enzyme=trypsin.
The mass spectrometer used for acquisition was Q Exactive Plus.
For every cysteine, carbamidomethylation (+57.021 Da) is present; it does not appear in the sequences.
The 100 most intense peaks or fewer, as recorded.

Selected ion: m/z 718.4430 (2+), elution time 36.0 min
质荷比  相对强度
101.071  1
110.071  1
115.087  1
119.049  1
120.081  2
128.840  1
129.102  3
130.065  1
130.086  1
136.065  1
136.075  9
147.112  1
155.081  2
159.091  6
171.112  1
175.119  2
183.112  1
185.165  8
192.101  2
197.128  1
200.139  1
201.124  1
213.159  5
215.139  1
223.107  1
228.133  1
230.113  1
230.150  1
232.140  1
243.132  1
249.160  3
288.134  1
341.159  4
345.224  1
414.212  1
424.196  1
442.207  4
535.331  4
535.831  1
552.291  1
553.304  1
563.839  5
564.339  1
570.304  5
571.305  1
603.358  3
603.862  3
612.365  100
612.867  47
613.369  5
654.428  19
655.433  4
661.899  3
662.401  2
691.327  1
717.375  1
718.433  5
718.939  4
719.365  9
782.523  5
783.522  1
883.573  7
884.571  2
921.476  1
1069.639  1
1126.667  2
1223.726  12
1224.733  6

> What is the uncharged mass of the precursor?
The calculation (m/z − 1.00728) × 2 returns 1434.871 Da.

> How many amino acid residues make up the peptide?
It contains 13 residues.

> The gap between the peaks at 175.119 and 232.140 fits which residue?
Measured gap 57.021 versus residue mass 57.021: a match to glycine (G).

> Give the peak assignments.
612.37 (y11++); 612.87 (y11++ isotope); 654.43 (y6); 1223.73 (y11); 185.17 (a2); 883.57 (y8); 1224.73 (y11 isotope); 159.09 (W immonium); 613.37 (y11++ 2nd isotope); 570.30 (int(PGWTK)); 563.84 (y10++); 213.16 (b2); 782.52 (y7); 655.43 (y6 isotope); 341.16 (int(PGW)); 442.21 (int(PGWT)); 535.33 (y9++); 661.90 (y12++); 603.36 (y11-H2O++); 603.86 (y11-H2O++ isotope); 662.40 (y12++ isotope); 1126.67 (y10); 884.57 (y8 isotope); 175.12 (y1); 155.08 (int(PG)); 535.83 (y9++ isotope); 564.34 (y10++ isotope); 783.52 (y7 isotope); 230.15 (int(TK)); 232.14 (y2); 571.31 (int(PGWTK) isotope); 171.11 (int(IG)); 288.13 (int(WT)); 345.22 (y3); 197.13 (int(VP))

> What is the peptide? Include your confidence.
#1 IVPGWTKPIVIGR [99%]